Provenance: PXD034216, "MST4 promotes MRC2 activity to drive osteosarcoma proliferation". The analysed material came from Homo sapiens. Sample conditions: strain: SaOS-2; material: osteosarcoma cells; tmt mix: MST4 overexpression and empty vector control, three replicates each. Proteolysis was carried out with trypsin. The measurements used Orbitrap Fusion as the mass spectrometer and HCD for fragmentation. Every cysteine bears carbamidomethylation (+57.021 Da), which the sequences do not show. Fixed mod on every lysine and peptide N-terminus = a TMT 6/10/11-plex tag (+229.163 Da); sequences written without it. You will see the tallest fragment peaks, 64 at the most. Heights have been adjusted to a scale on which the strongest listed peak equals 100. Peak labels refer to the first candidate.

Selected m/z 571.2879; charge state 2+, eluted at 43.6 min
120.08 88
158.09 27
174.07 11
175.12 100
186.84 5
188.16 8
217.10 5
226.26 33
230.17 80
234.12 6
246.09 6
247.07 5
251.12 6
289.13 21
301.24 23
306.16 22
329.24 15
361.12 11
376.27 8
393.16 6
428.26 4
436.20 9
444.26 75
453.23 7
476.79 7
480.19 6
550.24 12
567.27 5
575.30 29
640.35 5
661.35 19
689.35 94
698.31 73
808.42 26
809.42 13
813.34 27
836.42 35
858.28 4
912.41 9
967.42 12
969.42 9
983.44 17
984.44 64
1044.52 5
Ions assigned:
120.08 → immonium F
158.09 → y1-NH3
175.12 → y1
230.17 → cleaved tag
246.09 → internal MN
247.07 → internal DM
289.13 → y2-NH3
301.24 → a1
306.16 → y2
329.24 → b1
361.12 → internal DMN
393.16 → internal MNF
436.20 → y3-NH3
444.26 → b2
453.23 → y3
550.24 → y4-NH3
567.27 → y4
575.30 → b3
661.35 → a4
689.35 → b4
698.31 → y5
808.42 → a5
813.34 → y6
836.42 → b5
Candidates, best first:
  VDMNFMR [99%]
Calculated mass: 1140.5623 Da | Precursor mass error: -0.9 ppm | Matched intensity: 77% | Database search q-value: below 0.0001 | Protein: Sodium bicarbonate cotransporter 3 (SLC4A7, Q9Y6M7) | Protein's organism: Homo sapiens | Neutral mass: 1140.561 Da | Stretches of unproven order: none